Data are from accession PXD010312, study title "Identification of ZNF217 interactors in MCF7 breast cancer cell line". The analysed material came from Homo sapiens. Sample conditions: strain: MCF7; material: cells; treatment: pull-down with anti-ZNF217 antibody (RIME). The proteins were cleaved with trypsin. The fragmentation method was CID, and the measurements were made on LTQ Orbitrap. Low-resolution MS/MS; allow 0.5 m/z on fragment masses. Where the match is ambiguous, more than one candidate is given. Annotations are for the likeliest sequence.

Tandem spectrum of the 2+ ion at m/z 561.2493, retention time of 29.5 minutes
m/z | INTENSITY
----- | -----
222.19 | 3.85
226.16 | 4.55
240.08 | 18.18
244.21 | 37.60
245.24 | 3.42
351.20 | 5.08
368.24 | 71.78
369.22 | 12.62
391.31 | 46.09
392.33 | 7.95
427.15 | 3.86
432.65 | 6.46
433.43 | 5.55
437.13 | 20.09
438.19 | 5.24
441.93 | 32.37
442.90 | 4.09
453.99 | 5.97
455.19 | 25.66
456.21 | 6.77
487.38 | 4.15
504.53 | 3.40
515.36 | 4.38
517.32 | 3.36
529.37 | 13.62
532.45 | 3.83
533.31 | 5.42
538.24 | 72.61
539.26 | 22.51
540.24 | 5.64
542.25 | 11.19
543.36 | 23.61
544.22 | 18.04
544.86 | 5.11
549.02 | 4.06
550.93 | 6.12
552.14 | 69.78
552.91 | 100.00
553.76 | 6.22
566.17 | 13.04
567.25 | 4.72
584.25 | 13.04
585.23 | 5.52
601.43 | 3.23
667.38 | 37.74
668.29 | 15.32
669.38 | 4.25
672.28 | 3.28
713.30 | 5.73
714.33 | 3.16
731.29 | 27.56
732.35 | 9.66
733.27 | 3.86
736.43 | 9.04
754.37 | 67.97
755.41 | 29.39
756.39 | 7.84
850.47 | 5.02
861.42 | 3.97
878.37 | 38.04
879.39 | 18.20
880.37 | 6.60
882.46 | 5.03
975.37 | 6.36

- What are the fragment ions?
  * 222.19 = b2-18
* 226.16 = y2-18
* 240.08 = b2
* 244.21 = y2
* 351.20 = b3-17
* 368.24 = b3
* 369.22 = b3 M+1
* 391.31 = y3
* 392.33 = y3 M+1
* 437.13 = b4-18
* 441.93 = y7(2+)
* 455.19 = b4
* 456.21 = b4 M+1
* 538.24 = y4
* 539.26 = y4 M+1
* 552.14 = p-18(2+)
* 566.17 = b5-18
* 584.25 = b5
* 585.23 = b5 M+1
* 667.38 = y5
* 668.29 = y5 M+1
* 713.30 = b6-18
* 731.29 = b6
* 732.35 = b6 M+1
* 736.43 = y6-18
* 754.37 = y6
* 755.41 = y6 M+1
* 861.42 = b7-17
* 878.37 = b7
* 879.39 = b7 M+1
* 882.46 = y7
* 975.37 = b8

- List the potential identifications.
  (-17.03)-QQQSEM(+15.99)FPK
Assignment confidence: very strong
Next best: nothing close

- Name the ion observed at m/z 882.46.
  You are looking at y7 at m/z 882.46, which corresponds to the last 7 residues (QSEMFPK), charge 1+.

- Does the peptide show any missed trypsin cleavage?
  No.

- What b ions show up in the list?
  b2, b3, b4, b5, b6, b7 and b8.

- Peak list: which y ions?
  y2, y3, y4, y5, y6 and y7.